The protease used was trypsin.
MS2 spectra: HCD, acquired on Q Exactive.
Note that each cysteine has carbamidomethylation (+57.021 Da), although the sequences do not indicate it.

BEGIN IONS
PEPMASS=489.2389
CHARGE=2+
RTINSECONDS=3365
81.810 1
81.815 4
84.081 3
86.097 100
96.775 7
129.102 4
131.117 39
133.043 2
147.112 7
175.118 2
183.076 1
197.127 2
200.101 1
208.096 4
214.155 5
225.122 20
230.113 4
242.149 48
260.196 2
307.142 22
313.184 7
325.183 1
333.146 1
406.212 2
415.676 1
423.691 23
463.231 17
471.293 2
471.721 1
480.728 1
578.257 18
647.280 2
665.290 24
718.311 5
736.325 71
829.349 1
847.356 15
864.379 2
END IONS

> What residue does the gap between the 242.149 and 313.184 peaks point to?
Delta = 71.035; match: alanine (A) (residue mass 71.037).

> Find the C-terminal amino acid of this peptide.
Lysine, K.

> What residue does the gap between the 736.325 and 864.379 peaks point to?
For a gap of 128.054, the match is glutamine (Q), with residue mass 128.059.

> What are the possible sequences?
{"LQASN(deam)GVCK": "high"}

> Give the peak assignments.
86.10 imm L/I
736.33 y(7)
242.15 b(2)
665.29 y(6)
423.69 y(8)-H2O++
307.14 y(2)
225.12 b(2)-NH3
578.26 y(5)
463.23 y(4)
847.36 y(8)-NH3
147.11 y(1)
313.18 b(3)
718.31 y(7)-H2O
214.16 a(2)
129.10 y(1)-H2O
84.08 imm K-NH3
647.28 y(6)-H2O
406.21 y(3)
864.38 y(8)
133.04 imm C(cam)
200.10 QA internal
333.15 y(6)++
480.73 precursor-NH3++

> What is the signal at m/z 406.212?
That's y(3) at m/z 406.212, in other words the last 3 residues (VCK), charge 1+.

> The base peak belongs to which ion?
m/z: 86.097 | Ion: imm L/I | Description: the immonium ion of leucine or isoleucine

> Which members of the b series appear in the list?
b2 and b3.